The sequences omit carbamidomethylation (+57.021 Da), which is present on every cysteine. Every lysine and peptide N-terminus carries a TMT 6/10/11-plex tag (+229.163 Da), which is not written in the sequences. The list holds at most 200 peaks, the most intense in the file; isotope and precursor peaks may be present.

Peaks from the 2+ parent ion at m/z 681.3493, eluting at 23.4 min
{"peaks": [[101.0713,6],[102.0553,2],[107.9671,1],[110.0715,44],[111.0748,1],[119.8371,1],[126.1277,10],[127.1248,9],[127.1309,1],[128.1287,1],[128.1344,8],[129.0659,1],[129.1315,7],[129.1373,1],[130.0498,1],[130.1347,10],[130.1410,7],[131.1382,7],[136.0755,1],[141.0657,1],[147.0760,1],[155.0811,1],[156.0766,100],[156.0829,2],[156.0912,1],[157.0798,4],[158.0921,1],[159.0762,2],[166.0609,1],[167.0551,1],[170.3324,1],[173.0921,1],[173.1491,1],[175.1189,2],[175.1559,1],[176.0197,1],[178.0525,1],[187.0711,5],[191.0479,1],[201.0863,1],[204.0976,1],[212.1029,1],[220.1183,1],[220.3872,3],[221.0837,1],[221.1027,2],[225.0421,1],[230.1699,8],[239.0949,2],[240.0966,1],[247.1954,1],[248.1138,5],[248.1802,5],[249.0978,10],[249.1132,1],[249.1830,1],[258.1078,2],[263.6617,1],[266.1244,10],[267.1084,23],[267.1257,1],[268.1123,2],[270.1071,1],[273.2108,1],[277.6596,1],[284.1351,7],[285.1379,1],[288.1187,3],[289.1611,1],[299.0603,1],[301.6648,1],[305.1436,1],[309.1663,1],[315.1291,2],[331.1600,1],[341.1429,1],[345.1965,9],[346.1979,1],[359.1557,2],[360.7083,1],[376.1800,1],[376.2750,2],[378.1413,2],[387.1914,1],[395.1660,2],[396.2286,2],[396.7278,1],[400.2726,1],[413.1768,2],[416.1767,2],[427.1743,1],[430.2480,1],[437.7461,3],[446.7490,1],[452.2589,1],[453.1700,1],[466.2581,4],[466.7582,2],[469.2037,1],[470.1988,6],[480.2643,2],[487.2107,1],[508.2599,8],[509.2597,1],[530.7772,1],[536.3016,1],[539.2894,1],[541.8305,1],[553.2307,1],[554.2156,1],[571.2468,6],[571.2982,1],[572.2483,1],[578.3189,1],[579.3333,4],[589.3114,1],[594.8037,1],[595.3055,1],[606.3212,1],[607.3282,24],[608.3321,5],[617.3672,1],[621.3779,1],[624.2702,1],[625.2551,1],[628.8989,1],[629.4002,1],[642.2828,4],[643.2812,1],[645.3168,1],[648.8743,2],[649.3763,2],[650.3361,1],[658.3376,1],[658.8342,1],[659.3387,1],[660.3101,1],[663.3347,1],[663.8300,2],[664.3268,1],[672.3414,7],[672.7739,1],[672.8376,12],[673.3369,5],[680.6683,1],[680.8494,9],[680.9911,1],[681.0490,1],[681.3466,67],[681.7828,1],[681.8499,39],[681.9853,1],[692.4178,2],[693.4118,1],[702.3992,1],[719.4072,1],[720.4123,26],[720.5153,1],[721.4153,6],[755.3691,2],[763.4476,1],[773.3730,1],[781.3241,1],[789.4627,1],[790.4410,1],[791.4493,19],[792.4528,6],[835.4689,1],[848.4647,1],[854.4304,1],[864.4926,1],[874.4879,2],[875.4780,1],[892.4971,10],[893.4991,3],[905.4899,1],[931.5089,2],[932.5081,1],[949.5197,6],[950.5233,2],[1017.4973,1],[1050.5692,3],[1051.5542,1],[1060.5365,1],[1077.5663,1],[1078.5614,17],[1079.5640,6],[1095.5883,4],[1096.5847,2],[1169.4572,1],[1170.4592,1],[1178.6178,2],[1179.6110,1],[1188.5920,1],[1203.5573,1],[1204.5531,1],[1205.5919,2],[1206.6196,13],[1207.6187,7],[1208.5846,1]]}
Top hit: DYVIATGEQH, probability 99%
Chemical formula: C57[13C]4H93N14[15N]O20
Calculated mass: 1360.6826 Da
Mass error: +1.1 ppm
Intensity explained: 81%
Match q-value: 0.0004
Protein: GDP-mannose 4,6-dehydratase (gmd, A0A6P1ZKI0)
Taxon: Oceanidesulfovibrio marinus
Measured neutral mass: 1360.684 Da
Peptide ends: one end was not made by the enzyme
Residues the ladder does not order: none
What each peak is:
| m/z | ion |
|---|---|
| 101.0713 | imm(Q) |
| 102.0553 | imm(E) |
| 110.0715 | imm(H) |
| 111.0748 | imm(H) isotope |
| 126.1277 | tag reporter |
| 127.1248 | tag reporter |
| 127.1309 | tag reporter |
| 128.1287 | tag reporter |
| 128.1344 | tag reporter |
| 129.1315 | tag reporter |
| 129.1373 | tag reporter |
| 130.1347 | tag reporter |
| 130.1410 | tag reporter |
| 131.1382 | tag reporter |
| 136.0755 | imm(Y) |
| 141.0657 | internal TG-H2O |
| 155.0811 | internal AT-H2O |
| 156.0766 | y1 |
| 157.0798 | y1 isotope |
| 159.0762 | internal TG |
| 173.0921 | internal AT |
| 187.0711 | internal GE |
| 230.1699 | intact tag |
| 240.0966 | internal EQ-H2O |
| 258.1078 | internal EQ |
| 266.1244 | y2-H2O |
| 267.1084 | y2-NH3 |
| 267.1257 | y2-H2O isotope |
| 268.1123 | y2-NH3 isotope |
| 270.1071 | internal TGE-H2O |
| 284.1351 | y2 |
| 285.1379 | y2 isotope |
| 288.1187 | internal TGE |
| 315.1291 | internal GEQ |
| 345.1965 | b1 |
| 346.1979 | b1 isotope |
| 359.1557 | internal ATGE |
| 395.1660 | y3-H2O |
| 413.1768 | y3 |
| 416.1767 | internal TGEQ |
| 453.1700 | y4-NH3 |
| 470.1988 | y4 |
| 480.2643 | a2 |
| 508.2599 | b2 |
| 509.2597 | b2 isotope |
| 553.2307 | y5-H2O |
| 554.2156 | y5-NH3 |
| 571.2468 | y5 |
| 572.2483 | y5 isotope |
| 579.3333 | a3 |
| 607.3282 | b3 |
| 608.3321 | b3 isotope |
| 624.2702 | y6-H2O |
| 625.2551 | y6-NH3 |
| 642.2828 | y6 |
| 643.2812 | y6 isotope |
| 672.3414 | parent-H2O²⁺ |
| 672.8376 | parent-NH3²⁺ |
| 673.3369 | parent-NH3²⁺ isotope |
| 681.3466 | parent²⁺ |
| 681.8499 | parent²⁺ isotope |
| 692.4178 | a4 |
| 702.3992 | b4-H2O |
| 720.4123 | b4 |
| 721.4153 | b4 isotope |
| 755.3691 | y7 |
| 791.4493 | b5 |
| 792.4528 | b5 isotope |
| 854.4304 | y8 |
| 874.4879 | b6-H2O |
| 892.4971 | b6 |
| 893.4991 | b6 isotope |
| 931.5089 | b7-H2O |
| 932.5081 | b7-H2O isotope |
| 949.5197 | b7 |
| 950.5233 | b7 isotope |
| 1017.4973 | y9 |
| 1050.5692 | a8 |
| 1078.5614 | b8 |
| 1079.5640 | b8 isotope |
| 1178.6178 | a9 |
| 1179.6110 | a9 isotope |
| 1206.6196 | b9 |
| 1207.6187 | b9 isotope |

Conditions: The sample is from Oceanidesulfovibrio marinus. Sample details: run type: fraction series; strain: CS1; material: cells. Digestion: trypsin. Acquisition details: instrument Q Exactive Plus, fragmentation HCD.